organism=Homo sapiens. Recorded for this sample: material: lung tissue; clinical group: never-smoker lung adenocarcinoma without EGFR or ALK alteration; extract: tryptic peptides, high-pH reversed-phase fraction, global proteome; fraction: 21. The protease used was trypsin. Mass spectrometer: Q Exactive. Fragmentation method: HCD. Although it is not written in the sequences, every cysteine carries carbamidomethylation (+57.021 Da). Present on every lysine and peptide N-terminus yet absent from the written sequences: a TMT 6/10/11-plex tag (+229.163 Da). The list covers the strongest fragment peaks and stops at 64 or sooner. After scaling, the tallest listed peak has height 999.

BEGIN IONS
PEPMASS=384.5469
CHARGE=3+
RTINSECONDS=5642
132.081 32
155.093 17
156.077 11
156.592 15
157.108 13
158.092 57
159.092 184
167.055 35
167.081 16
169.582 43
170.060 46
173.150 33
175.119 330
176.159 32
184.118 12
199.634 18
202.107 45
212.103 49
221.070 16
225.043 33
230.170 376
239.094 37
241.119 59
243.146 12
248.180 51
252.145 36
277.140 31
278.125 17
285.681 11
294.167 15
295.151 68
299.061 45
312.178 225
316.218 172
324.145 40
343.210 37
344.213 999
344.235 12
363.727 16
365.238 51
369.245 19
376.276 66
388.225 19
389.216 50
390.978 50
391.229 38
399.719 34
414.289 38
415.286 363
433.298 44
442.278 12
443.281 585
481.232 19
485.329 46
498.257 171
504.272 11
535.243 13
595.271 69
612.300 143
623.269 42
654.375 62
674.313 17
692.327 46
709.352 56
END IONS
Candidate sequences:
  NVPNWHR 99%
Modified residues: only the fixed ones
Elemental formula: C49[13C]4H79N16[15N]O12
Calculated monoisotopic mass: 1150.6199 Da
Error: -0.9 ppm
Explained intensity: 77%
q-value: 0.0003
Species: Homo sapiens
Ions assigned: {"156.592": "y2^2", "157.108": "y1-H2O", "158.092": "y1-NH3", "159.092": "W immonium", "175.119": "y1", "212.103": "internal PN", "230.170": "tag ion", "241.119": "y3-NH3^2", "294.167": "y2-H2O", "295.151": "y2-NH3", "312.178": "y2", "316.218": "a1", "324.145": "internal WH", "344.213": "b1", "415.286": "a2", "443.281": "b2", "481.232": "y3-NH3", "498.257": "y3", "535.243": "internal PNWH", "595.271": "y4-NH3", "612.300": "y4", "654.375": "b4", "692.327": "y5-NH3", "709.352": "y5"}